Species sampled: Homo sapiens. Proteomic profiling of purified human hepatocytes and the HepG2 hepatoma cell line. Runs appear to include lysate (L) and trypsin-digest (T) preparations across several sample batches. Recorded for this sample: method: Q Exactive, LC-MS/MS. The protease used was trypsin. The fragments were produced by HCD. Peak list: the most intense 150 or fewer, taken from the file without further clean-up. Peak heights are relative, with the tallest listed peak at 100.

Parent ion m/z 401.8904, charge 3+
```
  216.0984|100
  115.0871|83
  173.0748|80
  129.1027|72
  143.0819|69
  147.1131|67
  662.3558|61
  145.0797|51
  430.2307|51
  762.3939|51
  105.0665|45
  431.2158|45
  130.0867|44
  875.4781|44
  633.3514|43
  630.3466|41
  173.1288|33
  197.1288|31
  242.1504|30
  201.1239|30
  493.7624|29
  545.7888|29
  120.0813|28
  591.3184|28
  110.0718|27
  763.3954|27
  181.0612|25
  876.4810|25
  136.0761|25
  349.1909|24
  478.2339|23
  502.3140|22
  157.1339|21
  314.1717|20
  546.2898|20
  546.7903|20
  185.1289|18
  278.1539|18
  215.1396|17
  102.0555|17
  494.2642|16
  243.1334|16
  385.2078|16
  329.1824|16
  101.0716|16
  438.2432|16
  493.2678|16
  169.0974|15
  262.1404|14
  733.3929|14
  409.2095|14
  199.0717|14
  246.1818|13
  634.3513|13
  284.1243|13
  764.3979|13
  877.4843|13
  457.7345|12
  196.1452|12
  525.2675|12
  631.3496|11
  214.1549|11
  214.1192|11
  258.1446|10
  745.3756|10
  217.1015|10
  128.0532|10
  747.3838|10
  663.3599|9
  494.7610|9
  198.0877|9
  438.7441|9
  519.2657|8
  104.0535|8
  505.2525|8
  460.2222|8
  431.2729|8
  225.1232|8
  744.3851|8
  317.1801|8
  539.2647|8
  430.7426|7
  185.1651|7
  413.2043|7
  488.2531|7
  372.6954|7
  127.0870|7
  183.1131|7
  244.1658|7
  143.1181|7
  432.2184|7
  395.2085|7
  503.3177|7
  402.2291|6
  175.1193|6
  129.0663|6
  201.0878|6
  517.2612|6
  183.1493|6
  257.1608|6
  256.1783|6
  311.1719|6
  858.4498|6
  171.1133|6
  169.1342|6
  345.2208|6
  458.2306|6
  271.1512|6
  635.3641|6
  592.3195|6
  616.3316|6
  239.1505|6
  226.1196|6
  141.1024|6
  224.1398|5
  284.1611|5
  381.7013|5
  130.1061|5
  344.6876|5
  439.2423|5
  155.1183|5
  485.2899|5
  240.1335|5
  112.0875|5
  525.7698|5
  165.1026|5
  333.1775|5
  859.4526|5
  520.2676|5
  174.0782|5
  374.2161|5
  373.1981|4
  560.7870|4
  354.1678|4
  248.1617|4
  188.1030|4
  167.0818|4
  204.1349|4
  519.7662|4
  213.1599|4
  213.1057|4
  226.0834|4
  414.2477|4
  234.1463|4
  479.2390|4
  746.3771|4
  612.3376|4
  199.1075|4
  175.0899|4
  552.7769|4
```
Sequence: ISQLEMARQK (prob. 99%)
Mods: none | Chemical formula: C50H90N16O16S | Explained intensity: 35% | Bond coverage: 8 of 9 | From protein: Moesin (MSN, P26038) | Location: 428-437 | Neutral mass: 1202.649 Da
Ion assignments: 101.0716: imm. Q, 102.0555: imm. E, 104.0535: imm. M, 112.0875: imm. R-NH3, 129.1027: y1-H2O, 130.0867: y1-NH3, 130.1061: y1-H2O iso1, 147.1131: y1, 173.1288: a2, 183.1131: b2-H2O, 201.1239: b2, 257.1608: y2-H2O, 258.1446: y2-NH3, 311.1719: b3-H2O, 317.1801: y5 2+, 329.1824: b3, 372.6954: y6-H2O 2+, 373.1981: y6-H2O 2+ iso1, 381.7013: y6 2+, 414.2477: y3-NH3, 431.2729: y3, 438.2432: y7 2+, 438.7441: y7 2+ iso1, 439.2423: y7 2+ iso2, 493.2678: y8-H2O 2+, 493.7624: y8-NH3 2+, 494.2642: y8-NH3 2+ iso1, 494.7610: y8-NH3 2+ iso2, 502.3140: y4, 503.3177: y4 iso1, 545.7888: y9 2+, 546.2898: y9 2+ iso1, 546.7903: y9 2+ iso2, 633.3514: y5, 634.3513: y5 iso1, 744.3851: y6-H2O, 762.3939: y6, 763.3954: y6 iso1, 764.3979: y6 iso2, 858.4498: y7-NH3, 859.4526: y7-NH3 iso1, 875.4781: y7, 876.4810: y7 iso1, 877.4843: y7 iso2